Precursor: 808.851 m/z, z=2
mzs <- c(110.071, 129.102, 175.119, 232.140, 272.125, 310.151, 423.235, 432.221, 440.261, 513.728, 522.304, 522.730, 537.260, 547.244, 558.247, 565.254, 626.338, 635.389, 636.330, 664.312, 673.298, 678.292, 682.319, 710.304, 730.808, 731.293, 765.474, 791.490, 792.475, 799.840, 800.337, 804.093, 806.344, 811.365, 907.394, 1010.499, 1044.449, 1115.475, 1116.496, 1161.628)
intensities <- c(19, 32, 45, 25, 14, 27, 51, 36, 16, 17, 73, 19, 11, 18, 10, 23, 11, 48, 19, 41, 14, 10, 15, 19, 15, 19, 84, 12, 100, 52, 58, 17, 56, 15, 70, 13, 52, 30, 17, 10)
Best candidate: GVDTEAHTGAMDAEGR (99%)
Molecular formula: C63H101N21O27S
Protein's organism: Akkermansia muciniphila
Measured neutral mass: 1615.687 Da
Fragment matches:
y9 907.39
parent-NH3++ 800.34
y8 806.34
parent-H2O++ 799.84
y10 1044.45
y1 175.12
y4 432.22
a2 129.10
y11 1115.48
internal AHT 310.15
y2 232.14
immonium H 110.07
y10++ 522.73
b7 710.30
y5 547.24
y10-H2O++ 513.73
a7 682.32
y14++ 730.81
b8 811.37
y13++ 673.30
b3 272.13
y11++ 558.25
y6 678.29

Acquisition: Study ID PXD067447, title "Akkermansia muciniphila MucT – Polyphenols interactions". Sample species: Akkermansia muciniphila ATCC BAA-835. Protease used: trypsin. Fragmentation by HCD; spectra measured on Orbitrap Exploris 480.